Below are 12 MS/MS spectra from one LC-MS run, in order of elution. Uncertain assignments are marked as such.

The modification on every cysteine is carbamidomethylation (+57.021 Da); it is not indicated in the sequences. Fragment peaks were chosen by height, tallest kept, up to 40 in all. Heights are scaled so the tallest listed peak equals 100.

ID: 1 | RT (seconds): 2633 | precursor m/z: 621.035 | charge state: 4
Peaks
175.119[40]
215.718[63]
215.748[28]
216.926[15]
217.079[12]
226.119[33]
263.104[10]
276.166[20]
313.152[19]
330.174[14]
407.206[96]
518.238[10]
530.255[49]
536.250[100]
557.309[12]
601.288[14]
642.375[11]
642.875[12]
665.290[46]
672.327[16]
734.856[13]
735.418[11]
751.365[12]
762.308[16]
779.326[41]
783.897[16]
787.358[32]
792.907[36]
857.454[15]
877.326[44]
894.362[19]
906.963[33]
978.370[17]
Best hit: SNKPWEEKVTDATTDNEEMTR (strong)
PTMs: none | Formula: C102H161N29O41S | Explained intensity: 55% | Backbone bonds with an ion: 8 of 20 | Precursor neutral mass: 2480.111 Da
Fragment matches:
175.119 y1
217.079 internal TD
276.166 y2
313.152 b3-NH3
330.174 b3
407.206 y3
518.238 y4-H2O
536.250 y4
665.290 y5
734.856 b13-H2O 2+
762.308 y6-NH3
779.326 y6
877.326 y7-NH3
894.362 y7
978.370 y8-NH3

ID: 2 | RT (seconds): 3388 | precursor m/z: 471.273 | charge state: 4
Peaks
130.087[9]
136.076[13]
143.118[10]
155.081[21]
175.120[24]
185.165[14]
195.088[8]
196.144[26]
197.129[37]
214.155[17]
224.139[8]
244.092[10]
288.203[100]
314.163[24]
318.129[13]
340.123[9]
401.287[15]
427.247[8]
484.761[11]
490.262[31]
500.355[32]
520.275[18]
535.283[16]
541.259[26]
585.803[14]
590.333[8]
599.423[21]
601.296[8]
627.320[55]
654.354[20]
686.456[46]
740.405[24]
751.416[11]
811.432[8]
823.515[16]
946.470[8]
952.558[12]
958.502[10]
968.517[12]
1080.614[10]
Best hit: NIRNEINELTRLIQR (weak)
Precursor neutral mass: 1881.063 Da
Fragment matches:
175.120 y1
314.163 b5 2+
627.320 b5
740.405 b6

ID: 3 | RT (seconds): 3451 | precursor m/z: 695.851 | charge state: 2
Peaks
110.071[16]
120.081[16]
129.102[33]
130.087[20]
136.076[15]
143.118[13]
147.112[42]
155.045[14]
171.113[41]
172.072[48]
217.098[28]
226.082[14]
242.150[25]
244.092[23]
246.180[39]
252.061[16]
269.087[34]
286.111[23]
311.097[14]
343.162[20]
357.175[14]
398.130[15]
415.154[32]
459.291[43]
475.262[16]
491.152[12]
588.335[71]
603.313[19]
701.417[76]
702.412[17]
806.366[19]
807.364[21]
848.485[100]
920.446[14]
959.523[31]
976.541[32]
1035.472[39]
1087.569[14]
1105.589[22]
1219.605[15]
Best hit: NGNEQFIENVVK (very strong)
PTMs: none | Formula: C60H95N17O21 | Explained intensity: 70% | Backbone bonds with an ion: 9 of 11 | Species: Streptococcus mutans | Precursor neutral mass: 1389.687 Da
Fragment matches:
120.081 immonium F
129.102 y1-H2O
130.087 y1-NH3
147.112 y1
155.045 b2-NH3
172.072 b2
226.082 internal NE-H2O
244.092 internal NE
246.180 y2
269.087 b3-NH3
286.111 b3
343.162 internal ENV
357.175 internal IEN
398.130 b4-NH3
415.154 b4
459.291 y4
588.335 y5
701.417 y6
848.485 y7
959.523 y8-NH3
976.541 y8
1087.569 y9-H2O
1105.589 y9

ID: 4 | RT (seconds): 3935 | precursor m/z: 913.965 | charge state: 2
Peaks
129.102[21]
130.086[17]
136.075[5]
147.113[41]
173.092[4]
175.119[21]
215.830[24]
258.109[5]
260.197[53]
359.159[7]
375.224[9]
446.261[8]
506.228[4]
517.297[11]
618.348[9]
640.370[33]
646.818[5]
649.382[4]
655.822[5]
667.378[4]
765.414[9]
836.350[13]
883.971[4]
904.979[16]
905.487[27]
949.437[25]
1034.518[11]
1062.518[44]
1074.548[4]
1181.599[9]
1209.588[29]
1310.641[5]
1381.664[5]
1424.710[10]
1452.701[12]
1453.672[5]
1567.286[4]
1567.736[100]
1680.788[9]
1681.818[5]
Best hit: YTNDRGELIFTAADIK (very strong)
PTMs: none | Formula: C81H127N21O27 | Explained intensity: 73% | Backbone bonds with an ion: 10 of 15 | Precursor neutral mass: 1825.915 Da
Fragment matches:
129.102 y1-H2O
130.086 y1-NH3
136.075 immonium Y
147.113 y1
173.092 internal TA
258.109 internal AAD
260.197 y2
359.159 internal TAAD
375.224 y3
446.261 y4
517.297 y5
618.348 y6
646.818 b11-H2O 2+
655.822 b11 2+
667.378 y12 2+
765.414 y7
836.350 b7
949.437 b8
1062.518 b9
1181.599 a10
1209.588 b10
1310.641 b11
1381.664 b12
1424.710 a13
1452.701 b13
1567.736 b14

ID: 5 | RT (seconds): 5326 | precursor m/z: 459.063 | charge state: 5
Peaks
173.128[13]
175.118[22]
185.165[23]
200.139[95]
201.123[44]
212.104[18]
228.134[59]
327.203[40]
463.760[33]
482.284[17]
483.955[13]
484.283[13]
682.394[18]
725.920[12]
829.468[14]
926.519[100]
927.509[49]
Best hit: NIVIDLSSPNIAKPFSIGHLR (strong)
PTMs: none | Formula: C104H171N29O29 | Explained intensity: 83% | Backbone bonds with an ion: 8 of 20 | Species: Streptococcus mutans | Precursor neutral mass: 2290.279 Da
Fragment matches:
173.128 internal LS-CO
175.118 y1
200.139 a2
201.123 internal LS
212.104 internal PN
228.134 b2
327.203 b3
463.760 y8 2+
482.284 y4
483.955 y13 3+
682.394 y6
829.468 y7
926.519 y8

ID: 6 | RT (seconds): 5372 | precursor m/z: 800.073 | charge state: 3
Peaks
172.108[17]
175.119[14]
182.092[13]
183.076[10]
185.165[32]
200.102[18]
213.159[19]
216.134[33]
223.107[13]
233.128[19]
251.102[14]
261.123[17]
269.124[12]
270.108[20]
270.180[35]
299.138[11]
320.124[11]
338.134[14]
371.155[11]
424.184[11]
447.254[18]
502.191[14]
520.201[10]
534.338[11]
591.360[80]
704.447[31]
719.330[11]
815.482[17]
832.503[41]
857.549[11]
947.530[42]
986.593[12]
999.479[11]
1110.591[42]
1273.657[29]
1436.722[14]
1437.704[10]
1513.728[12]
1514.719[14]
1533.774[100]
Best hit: QASYSISKPYYYDQIGFLVR (very strong)
PTMs: none | Formula: C113H164N26O32 | Explained intensity: 82% | Backbone bonds with an ion: 11 of 19 | Species: Streptococcus mutans | Precursor neutral mass: 2397.197 Da
Fragment matches:
172.108 a2
175.119 y1
182.092 b2-H2O
183.076 b2-NH3
185.165 internal LV-CO
200.102 b2
213.159 internal LV
216.134 internal SK
223.107 internal SY-CO
233.128 internal PY-CO
251.102 internal SY
261.123 internal PY
269.124 b3-H2O
270.108 b3-NH3
320.124 internal SYS-H2O
338.134 internal SYS
424.184 internal PYY
520.201 b5-NH3
534.338 y4
591.360 y5
704.447 y6
719.330 b7-H2O
815.482 y7-NH3
832.503 y7
947.530 y8
1110.591 y9
1273.657 y10
1436.722 y11
1533.774 y12

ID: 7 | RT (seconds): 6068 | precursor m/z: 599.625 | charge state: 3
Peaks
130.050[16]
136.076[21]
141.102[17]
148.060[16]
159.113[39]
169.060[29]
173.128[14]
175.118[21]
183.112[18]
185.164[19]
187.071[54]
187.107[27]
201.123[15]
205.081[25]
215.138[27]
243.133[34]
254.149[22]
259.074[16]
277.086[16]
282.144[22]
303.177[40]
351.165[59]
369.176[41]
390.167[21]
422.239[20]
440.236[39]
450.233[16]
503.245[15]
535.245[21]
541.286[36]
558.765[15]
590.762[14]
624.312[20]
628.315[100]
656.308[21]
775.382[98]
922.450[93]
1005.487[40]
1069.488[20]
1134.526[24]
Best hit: EGLSVLEM[Oxidation]FFSTHGAR (very strong)
PTMs: oxidation on M8 | Formula: C79H121N21O25S | Explained intensity: 80% | Backbone bonds with an ion: 10 of 15 | Species: Streptococcus mutans | Precursor neutral mass: 1795.853 Da
Fragment matches:
159.113 internal SV-CO
169.060 b2-H2O
173.128 internal LS-CO
175.118 y1
183.112 internal LS-H2O
187.071 b2
187.107 internal SV
201.123 internal LS
215.138 internal LE-CO
243.133 internal LE
259.074 internal EM[Oxidation]-H2O
277.086 internal EM[Oxidation]
282.144 b3-H2O
303.177 y3
369.176 b4-H2O
390.167 internal LEM[Oxidation]
440.236 y4
503.245 y9-CH4SO 2+
535.245 y9 2+
541.286 y5
590.762 y10-H2O 2+
624.312 y11-CH4SO 2+
628.315 y6
656.308 y11 2+
775.382 y7
922.450 y8
1005.487 y9-CH4SO
1069.488 y9
1134.526 y10-CH4SO

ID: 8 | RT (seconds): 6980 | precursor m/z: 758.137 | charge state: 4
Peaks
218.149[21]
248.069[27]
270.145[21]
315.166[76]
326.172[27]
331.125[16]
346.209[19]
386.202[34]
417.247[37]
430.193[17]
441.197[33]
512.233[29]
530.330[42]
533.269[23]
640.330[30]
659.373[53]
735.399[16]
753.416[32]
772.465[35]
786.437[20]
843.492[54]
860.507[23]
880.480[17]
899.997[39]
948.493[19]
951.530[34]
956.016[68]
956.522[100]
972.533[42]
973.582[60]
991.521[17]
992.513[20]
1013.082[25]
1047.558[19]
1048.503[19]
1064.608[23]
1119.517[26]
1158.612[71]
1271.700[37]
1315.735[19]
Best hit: SNIAFGQSDQAPLDDAKIWEALELAQAK (very strong)
PTMs: none | Formula: C134H209N35O45 | Explained intensity: 68% | Backbone bonds with an ion: 15 of 27 | Species: Streptococcus mutans | Precursor neutral mass: 3028.519 Da
Fragment matches:
218.149 y2
315.166 b3
326.172 internal PLD
331.125 internal QSD
346.209 y3
386.202 b4
417.247 y4
430.193 internal DDAK
441.197 internal PLDD
512.233 internal PLDDA
530.330 y5
533.269 b5
640.330 internal PLDDAK
659.373 y6
772.465 y7
843.492 y8
956.016 y17 2+
956.522 y17 2+ M+1
972.533 y9
991.521 y18 2+
1119.517 b11
1158.612 y10
1271.700 y11

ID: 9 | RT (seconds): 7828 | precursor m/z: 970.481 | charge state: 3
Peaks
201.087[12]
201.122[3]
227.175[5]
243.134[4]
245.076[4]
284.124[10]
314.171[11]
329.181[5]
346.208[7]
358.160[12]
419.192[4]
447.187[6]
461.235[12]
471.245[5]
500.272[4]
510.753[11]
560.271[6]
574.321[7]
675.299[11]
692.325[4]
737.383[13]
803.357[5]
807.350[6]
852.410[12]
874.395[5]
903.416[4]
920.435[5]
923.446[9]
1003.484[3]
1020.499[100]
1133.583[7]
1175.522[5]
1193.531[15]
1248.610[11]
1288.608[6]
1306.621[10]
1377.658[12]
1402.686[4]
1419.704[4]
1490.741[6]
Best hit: AEIYTNDLGTDILIEDIPADYLDQAK (very strong)
PTMs: none | Formula: C129H201N29O47 | Explained intensity: 95% | Backbone bonds with an ion: 18 of 25 | Species: Streptococcus mutans | Precursor neutral mass: 2908.421 Da
Fragment matches:
201.087 b2
201.122 y2-NH3
227.175 internal IL
243.134 internal EI
245.076 internal ED
284.124 internal PAD
314.171 b3
329.181 y3-NH3
346.208 y3
358.160 internal IED
447.187 internal PADY
461.235 y4
471.245 internal LIED
510.753 y9 2+
560.271 b5-H2O
574.321 y5
675.299 b6-NH3
692.325 b6
737.383 y6
807.350 b7
852.410 y7
903.416 b8-NH3
920.435 b8
923.446 y8
1020.499 y9
1133.583 y10
1175.522 b11-H2O
1193.531 b11
1248.610 y11
1288.608 b12-H2O
1306.621 b12
1377.658 y12
1402.686 b13-NH3
1419.704 b13
1490.741 y13

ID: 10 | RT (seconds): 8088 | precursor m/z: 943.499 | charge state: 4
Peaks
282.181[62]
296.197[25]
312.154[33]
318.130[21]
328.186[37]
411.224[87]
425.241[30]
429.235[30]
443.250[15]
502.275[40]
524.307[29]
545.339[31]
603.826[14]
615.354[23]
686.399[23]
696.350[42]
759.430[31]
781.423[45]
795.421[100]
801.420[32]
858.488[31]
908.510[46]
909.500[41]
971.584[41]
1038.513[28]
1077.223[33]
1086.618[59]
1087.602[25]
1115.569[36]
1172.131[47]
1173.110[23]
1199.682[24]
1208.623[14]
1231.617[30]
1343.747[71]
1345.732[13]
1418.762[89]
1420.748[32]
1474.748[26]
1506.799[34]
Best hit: VEVTIPLAPVTLRAEDVSQDMYGSIDLVVDKIER (strong)
PTMs: none | Formula: C166H276N42O55S | Explained intensity: 43% | Backbone bonds with an ion: 12 of 33 | Species: Streptococcus mutans | Precursor neutral mass: 3769.967 Da
Fragment matches:
282.181 internal PLA
328.186 b3
411.224 b4-H2O
429.235 b4
443.250 internal EVTI
524.307 b5-H2O
545.339 y4
759.430 y6
858.488 y7
971.584 y8
1077.223 y29 3+
1086.618 y9
1199.682 y10
1343.747 y12
1474.748 y26 2+
1506.799 y13

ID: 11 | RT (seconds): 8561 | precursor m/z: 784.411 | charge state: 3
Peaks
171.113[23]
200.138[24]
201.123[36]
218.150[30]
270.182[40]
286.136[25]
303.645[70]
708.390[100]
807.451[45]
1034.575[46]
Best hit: GLVYDIEGNQDINLVFETIAK (strong)
PTMs: none | Formula: C106H167N25O35 | Explained intensity: 78% | Backbone bonds with an ion: 6 of 20 | Species: Streptococcus mutans | Precursor neutral mass: 2350.211 Da
Fragment matches:
171.113 b2
200.138 y2-H2O
201.123 y2-NH3
218.150 y2
270.182 b3
708.390 y6
807.451 y7
1034.575 y9

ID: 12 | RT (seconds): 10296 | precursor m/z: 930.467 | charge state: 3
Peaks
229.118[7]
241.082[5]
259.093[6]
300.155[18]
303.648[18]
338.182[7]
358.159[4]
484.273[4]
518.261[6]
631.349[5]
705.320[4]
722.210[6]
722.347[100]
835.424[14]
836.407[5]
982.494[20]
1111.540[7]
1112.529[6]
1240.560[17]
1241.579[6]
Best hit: ALDIAFIEDYSVLVEEFIPGTEYR (strong)
PTMs: none | Formula: C130H193N27O41 | Explained intensity: 82% | Backbone bonds with an ion: 9 of 23 | Species: Streptococcus mutans | Precursor neutral mass: 2788.379 Da
Fragment matches:
229.118 internal LD
241.082 internal EE-H2O
259.093 internal EE
300.155 b3
338.182 y2
358.159 internal IED
484.273 b5
631.349 b6
705.320 y6-NH3
722.347 y6
835.424 y7
982.494 y8
1111.540 y9
1240.560 y10

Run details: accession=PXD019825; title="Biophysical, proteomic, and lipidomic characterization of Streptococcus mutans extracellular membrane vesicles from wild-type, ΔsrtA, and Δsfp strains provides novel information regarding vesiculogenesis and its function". The specimen is from Streptococcus mutans serotype C. Recorded for this sample: material: cytoplasmic membrane; medium: Terleckyj defined medium; genotype: srtA deletion. The digesting enzyme was trypsin. The mass spectrometer was Q Exactive HF.